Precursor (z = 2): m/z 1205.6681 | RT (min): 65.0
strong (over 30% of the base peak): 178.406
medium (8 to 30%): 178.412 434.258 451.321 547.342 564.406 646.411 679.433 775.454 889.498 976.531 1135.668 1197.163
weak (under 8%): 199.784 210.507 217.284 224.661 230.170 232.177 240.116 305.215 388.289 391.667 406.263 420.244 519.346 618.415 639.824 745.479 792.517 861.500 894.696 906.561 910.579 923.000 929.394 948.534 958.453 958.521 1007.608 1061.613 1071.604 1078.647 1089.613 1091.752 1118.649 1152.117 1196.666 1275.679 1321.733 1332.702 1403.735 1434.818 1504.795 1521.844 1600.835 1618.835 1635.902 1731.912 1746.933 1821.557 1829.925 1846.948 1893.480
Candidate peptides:
* [TMTpro]-ELVENSLDAGATNIDLK[TMTpro] (confidence 0.99)
Calculated mass: 2409.3248 Da
Bonds covered: 15 of 16
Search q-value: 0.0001
Precursor neutral mass: 2409.322 Da
Order not shown by the fragments: D8-A9
Assigned peaks:
305.22: whole tag
406.26: a1
434.26: b1
451.32: y1
519.35: a2
547.34: b2
564.41: y2
618.42: a3
646.41: b3
679.43: y3
775.45: b4
792.52: y4
861.50: a5
889.50: b5
906.56: y5
948.53: a6
958.52: b6-H2O
976.53: b6
1007.61: y6
1061.61: y7-NH3
1071.60: b7-H2O
1078.65: y7
1089.61: b7
1118.65: y8-NH3
1135.67: y8
1196.67: precursor-H2O(2+)
1197.16: precursor-NH3(2+)
1275.68: b9
1321.73: y10
1332.70: b10
1403.74: b11
1434.82: y11
1504.80: b12
1521.84: y12
1618.84: b13
1635.90: y13
1731.91: b14
1746.93: y14-H2O
1829.93: b15-NH3
1846.95: b15

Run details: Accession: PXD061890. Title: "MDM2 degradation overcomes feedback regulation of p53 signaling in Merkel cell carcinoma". Origin (species): Homo sapiens. Protein cleavage by trypsin. How were the spectra acquired? On Orbitrap Fusion Lumos, using HCD.